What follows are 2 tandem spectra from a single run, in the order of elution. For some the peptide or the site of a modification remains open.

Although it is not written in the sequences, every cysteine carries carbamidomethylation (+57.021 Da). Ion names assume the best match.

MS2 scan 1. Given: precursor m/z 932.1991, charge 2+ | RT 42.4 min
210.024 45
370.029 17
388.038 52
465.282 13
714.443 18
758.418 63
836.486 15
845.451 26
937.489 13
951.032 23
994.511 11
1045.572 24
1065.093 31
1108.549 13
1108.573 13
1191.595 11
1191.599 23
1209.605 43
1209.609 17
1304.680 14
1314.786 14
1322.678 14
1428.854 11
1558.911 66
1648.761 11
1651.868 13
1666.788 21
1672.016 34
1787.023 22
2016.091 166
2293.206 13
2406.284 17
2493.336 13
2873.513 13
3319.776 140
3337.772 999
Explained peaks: no ion series assigned
Leading candidate: not identified

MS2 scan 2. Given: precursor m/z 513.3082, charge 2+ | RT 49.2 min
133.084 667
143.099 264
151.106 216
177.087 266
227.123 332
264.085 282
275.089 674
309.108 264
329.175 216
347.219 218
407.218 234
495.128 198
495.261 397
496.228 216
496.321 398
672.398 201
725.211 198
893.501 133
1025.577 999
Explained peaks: no ion series assigned
Leading candidate: unidentified

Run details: Digestion was done with trypsin. Measured on TripleTOF 5600.